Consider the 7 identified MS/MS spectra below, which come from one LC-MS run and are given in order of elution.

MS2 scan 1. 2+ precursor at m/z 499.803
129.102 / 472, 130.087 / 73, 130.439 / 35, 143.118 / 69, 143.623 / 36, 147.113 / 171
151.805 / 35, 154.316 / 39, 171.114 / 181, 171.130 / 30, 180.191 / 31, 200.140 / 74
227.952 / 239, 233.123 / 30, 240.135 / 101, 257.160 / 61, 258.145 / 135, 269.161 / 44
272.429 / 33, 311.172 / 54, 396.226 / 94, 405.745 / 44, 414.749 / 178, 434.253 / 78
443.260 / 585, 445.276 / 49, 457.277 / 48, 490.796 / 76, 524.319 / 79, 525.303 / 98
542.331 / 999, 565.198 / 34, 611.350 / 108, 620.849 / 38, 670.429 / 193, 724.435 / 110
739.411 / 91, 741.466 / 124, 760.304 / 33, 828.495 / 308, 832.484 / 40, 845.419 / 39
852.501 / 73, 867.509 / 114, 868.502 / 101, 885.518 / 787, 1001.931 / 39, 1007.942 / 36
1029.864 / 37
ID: IGSAKPGLQK
Confidence: firm
Intensity explained: 85%; Cleavages seen: 9 of 9
Peak assignments: 542.331 = y5+, 885.518 = y9+, 443.260 = y9++, 129.102 = y1-H2O+, 828.495 = y8+, 670.429 = y6+, 171.114 = b2+, 414.749 = y8++, 147.113 = y1+, 258.145 = b3+, 741.466 = y7+, 867.509 = y9-H2O+, 724.435 = b8+, 611.350 = b7+, 240.135 = b3-H2O+, 868.502 = y9-NH3+, 525.303 = y5-NH3+, 396.226 = internal-PGLQ, 434.253 = y9-H2O++, 490.796 = precursor-H2O++, 200.140 = internal-AK, 130.087 = y1-NH3+, 852.501 = b9+, 143.118 = a2+, 257.160 = y2-H2O+, 311.172 = b4-H2O+, 445.276 = y4+, 457.277 = b5+, 405.745 = y8-H2O++

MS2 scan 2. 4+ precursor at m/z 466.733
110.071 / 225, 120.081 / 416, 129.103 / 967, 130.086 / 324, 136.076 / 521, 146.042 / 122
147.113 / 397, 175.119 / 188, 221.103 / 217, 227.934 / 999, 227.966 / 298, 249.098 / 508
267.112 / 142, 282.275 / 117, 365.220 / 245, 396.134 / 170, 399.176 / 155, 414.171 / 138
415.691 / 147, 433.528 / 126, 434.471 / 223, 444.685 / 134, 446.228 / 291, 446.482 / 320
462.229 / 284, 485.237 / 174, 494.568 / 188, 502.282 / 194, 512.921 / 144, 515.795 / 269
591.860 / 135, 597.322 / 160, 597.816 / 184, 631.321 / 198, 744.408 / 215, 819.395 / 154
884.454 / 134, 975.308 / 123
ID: EHM[Oxidation]EKYGTKIEHFAK
Confidence: firm
Intensity explained: 55%; Cleavages seen: 9 of 14
Peak assignments: 129.103 = y1-H2O+, 136.076 = imm(Y), 249.098 = b2-H2O+, 120.081 = imm(F), 147.113 = y1+, 130.086 = y1-NH3+, 462.229 = precursor-H2O++++, 515.795 = y9++, 365.220 = y3+, 110.071 = imm(H), 434.471 = y14++++, 744.408 = y6+, 631.321 = y5+, 502.282 = y4+, 396.134 = b3-H2O+, 597.322 = y10++, 267.112 = b2+

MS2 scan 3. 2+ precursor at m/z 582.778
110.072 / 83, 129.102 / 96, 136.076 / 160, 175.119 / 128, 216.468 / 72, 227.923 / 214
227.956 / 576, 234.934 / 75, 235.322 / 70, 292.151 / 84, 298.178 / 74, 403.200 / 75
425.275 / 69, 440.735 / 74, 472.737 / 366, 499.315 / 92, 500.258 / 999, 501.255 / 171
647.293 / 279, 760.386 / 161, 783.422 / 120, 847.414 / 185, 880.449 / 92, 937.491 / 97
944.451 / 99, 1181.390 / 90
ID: YGPSLM[Oxidation]PGGNR
Confidence: firm
Intensity explained: 62%; Cleavages seen: 8 of 10
Peak assignments: 500.258 = y5+, 472.737 = y9++, 647.293 = y6+, 847.414 = y8+, 501.255 = y10++, 760.386 = y7+, 136.076 = imm(Y), 175.119 = y1+, 944.451 = y9+, 937.491 = y10-CH4SO+, 403.200 = y4+, 298.178 = internal-PSL, 440.735 = y9-CH4SO++

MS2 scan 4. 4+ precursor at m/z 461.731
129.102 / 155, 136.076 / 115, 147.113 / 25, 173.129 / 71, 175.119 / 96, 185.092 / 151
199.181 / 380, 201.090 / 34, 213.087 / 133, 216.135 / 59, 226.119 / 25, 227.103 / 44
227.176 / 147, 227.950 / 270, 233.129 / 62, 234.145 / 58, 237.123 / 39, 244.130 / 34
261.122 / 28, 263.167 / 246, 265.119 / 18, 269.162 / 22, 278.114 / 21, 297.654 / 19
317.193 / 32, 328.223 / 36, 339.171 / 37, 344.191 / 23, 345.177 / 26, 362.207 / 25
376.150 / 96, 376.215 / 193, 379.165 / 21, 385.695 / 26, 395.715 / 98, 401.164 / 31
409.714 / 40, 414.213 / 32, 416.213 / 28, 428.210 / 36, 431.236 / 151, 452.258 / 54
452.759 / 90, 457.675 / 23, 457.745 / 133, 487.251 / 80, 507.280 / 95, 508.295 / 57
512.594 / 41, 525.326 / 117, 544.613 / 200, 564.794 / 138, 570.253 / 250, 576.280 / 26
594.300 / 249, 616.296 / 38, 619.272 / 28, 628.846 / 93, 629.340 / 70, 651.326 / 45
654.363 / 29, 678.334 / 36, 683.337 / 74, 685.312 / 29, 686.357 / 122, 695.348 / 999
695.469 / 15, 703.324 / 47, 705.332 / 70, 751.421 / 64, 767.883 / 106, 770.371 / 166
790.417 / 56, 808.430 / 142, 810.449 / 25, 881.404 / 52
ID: PDPYDKDVYPEPPRR
Confidence: firm
Intensity explained: 31%; Cleavages seen: 11 of 14
Peak assignments: 263.167 = y4++, 544.613 = y13+++, 376.215 = y6++, 185.092 = a2+, 564.794 = y9++, 457.745 = y7++, 213.087 = b2+, 686.357 = y11++, 525.326 = y4+, 136.076 = imm(Y), 767.883 = y12++, 175.119 = y1+, 376.150 = internal-DPY, 507.280 = y8++, 628.846 = y10++, 751.421 = y6+, 508.295 = y4-NH3+, 654.363 = y5+, 619.272 = internal-PYDKD
Another precursor seems to contribute: LLTYNAAR/2 at m/z 461.26, with 227.176 = b2+, 317.193 = y3+, 328.223 = b3+, 431.236 = y4+, 594.300 = y5+, 695.348 = y6+, 808.430 = y7+

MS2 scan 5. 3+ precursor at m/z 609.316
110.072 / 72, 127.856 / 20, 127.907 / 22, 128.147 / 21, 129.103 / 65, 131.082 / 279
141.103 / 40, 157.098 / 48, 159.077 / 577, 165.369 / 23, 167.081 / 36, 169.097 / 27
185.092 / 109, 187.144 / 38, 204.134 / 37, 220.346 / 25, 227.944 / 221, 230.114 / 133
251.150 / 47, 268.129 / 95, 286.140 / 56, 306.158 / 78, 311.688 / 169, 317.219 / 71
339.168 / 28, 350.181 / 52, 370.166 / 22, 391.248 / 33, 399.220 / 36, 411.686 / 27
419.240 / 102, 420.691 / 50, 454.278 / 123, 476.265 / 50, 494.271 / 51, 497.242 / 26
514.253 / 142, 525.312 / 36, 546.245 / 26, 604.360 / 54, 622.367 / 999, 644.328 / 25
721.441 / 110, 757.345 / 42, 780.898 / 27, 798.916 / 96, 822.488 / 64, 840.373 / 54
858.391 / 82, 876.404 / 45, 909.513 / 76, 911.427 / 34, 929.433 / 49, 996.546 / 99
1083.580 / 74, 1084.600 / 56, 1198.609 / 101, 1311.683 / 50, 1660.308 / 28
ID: SAAPSTLDSSSTVPAHLGK
Confidence: firm
Intensity explained: 77%; Cleavages seen: 14 of 18
Peak assignments: 622.367 = y6+, 159.077 = b2+, 131.082 = a2+, 311.688 = y6++, 514.253 = internal-PSTLD, 230.114 = b3+, 454.278 = y4+, 721.441 = y7+, 185.092 = internal-PS, 419.240 = internal-PAHL, 1198.609 = y12+, 996.546 = y10+, 798.916 = y16++, 268.129 = internal-PST-H2O, 306.158 = internal-PAH, 909.513 = y9+, 1083.580 = y11+, 110.072 = imm(H), 317.219 = y3+, 129.103 = y1-H2O+, 822.488 = y8+, 286.140 = internal-PST, 476.265 = internal-PAHLG, 1311.683 = y13+, 157.098 = internal-PS-CO, 251.150 = internal-HL, 141.103 = internal-AP-CO, 204.134 = y2+, 525.312 = y5+, 167.081 = internal-PS-H2O, 169.097 = internal-AP, 497.242 = b6-H2O+

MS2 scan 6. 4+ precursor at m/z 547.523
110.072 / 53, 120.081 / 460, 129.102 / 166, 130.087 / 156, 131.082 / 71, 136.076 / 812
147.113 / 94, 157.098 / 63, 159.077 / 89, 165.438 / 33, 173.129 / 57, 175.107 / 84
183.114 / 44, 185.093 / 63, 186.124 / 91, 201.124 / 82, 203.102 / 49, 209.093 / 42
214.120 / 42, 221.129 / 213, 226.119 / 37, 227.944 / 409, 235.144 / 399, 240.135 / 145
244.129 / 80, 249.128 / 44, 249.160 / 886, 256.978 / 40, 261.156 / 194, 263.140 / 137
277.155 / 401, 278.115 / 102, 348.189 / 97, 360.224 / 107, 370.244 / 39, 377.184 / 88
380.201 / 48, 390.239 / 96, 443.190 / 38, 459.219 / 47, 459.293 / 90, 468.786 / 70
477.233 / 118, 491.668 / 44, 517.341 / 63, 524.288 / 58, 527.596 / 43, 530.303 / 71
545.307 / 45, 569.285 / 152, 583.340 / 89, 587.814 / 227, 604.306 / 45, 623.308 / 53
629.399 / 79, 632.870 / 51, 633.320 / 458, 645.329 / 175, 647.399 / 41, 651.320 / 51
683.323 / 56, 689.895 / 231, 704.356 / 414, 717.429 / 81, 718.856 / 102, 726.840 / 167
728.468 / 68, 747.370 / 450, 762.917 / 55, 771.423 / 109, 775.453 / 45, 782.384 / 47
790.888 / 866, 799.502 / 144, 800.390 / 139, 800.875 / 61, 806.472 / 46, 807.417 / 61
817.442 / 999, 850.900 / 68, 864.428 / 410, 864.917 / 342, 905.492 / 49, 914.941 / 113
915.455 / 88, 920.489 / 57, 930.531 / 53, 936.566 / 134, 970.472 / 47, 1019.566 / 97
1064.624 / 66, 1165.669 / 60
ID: GTVTTFSGFDDRADAETLRK
Confidence: firm
Intensity explained: 27%; Cleavages seen: 12 of 19
Peak assignments: 790.888 = y14++, 120.081 = imm(F), 747.370 = y13++, 864.428 = y15++, 587.814 = y10++, 645.329 = y11++, 129.102 = y1-H2O+, 130.087 = y1-NH3+, 240.135 = b3-H2O+, 914.941 = y16++, 718.856 = y12++, 147.113 = y1+, 159.077 = b2+, 717.429 = y6+, 131.082 = a2+, 530.303 = y9++, 517.341 = y4+, 782.384 = y14-NH3++, 527.596 = y14+++

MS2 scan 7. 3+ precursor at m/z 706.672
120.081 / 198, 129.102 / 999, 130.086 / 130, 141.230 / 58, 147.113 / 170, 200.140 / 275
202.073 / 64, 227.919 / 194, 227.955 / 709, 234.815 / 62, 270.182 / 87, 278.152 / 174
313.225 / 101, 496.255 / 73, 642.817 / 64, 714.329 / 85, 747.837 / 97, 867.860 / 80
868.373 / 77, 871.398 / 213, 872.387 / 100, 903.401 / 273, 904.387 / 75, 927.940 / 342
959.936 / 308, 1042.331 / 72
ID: AKLAEQAERYEDM[Oxidation]AAFMK
Confidence: good
Intensity explained: 67%; Cleavages seen: 7 of 17
Peak assignments: 129.102 = y1-H2O+, 927.940 = y16-CH4SO++, 959.936 = y16++, 200.140 = b2+, 903.401 = y15++, 871.398 = y15-CH4SO++, 120.081 = imm(F), 278.152 = y2+, 147.113 = y1+, 130.086 = y1-NH3+, 313.225 = b3+, 714.329 = y6+, 867.860 = y14++, 496.255 = y4+

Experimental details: The study's record names Mus musculus and Heterocephalus glaber. Conditions of this sample: extract: in-gel tryptic digest. The protease used was trypsin. Instrument and fragmentation method: Orbitrap Exploris 480, HCD.